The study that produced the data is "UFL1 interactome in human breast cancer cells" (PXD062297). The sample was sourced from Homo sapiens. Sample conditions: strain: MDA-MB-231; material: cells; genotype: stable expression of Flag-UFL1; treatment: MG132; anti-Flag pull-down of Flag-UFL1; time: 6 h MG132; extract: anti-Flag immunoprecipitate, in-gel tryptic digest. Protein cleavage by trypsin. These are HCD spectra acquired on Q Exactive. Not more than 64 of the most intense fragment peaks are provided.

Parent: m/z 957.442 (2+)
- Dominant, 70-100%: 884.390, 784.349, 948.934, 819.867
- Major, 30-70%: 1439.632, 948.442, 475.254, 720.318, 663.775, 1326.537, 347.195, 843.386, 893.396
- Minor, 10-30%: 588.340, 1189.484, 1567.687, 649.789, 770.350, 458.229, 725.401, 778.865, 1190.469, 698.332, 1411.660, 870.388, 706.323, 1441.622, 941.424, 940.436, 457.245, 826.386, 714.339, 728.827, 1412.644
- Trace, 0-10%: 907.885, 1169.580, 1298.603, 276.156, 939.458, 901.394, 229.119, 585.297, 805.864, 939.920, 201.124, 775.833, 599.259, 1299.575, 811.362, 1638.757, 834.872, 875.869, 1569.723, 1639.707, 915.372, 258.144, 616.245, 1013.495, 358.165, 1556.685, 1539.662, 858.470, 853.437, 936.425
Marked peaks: y_2 +EK 276.156; y_3 +A 347.195; y_4 +Q 475.254; y_5 +L 588.340; y_6 +H 725.401; y_8 +C[Carbamidomethyl]Q 1013.495; y_9 +R 1169.580; y_9²⁺ 585.297; y_11²⁺ +EE 714.339; y_12²⁺ +E 778.865; y_13²⁺ +E 843.386; b_2 +VE 229.119; b_3 +E 358.165; b_5 +EE 616.245; b_7 +ER 901.394; b_9 +C[Carbamidomethyl]Q 1189.484; b_10 +H 1326.537; b_10²⁺ 663.775; b_11 +L 1439.632; b_11²⁺ 720.318; b_12 +Q 1567.687; b_12²⁺ 784.349; b_13²⁺ +A 819.867; b_14²⁺ +E 884.390; y_2-H2O 258.144; y_4-H2O 457.245; y_4-NH3 458.229; y_12-NH3²⁺ 770.350; y_13-NH3²⁺ 834.872; b_12-NH3²⁺ 775.833; b_13-NH3²⁺ 811.362; b_14-NH3²⁺ 875.869; a_2 201.124; p-H2O²⁺ 948.442; p-NH3²⁺ 948.934
Assignment: VEEEEERC[Carbamidomethyl]QHLQAEK, probability 0.99
PTMs: carbamidomethylation on C8
Calculated mass: 1912.8585 Da
Intensity explained: 76%
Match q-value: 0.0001
From protein: Myosin-9 (MYH9, P35579)
Species: Homo sapiens
Residues whose order the peaks leave open: V1-E2, C8-Q9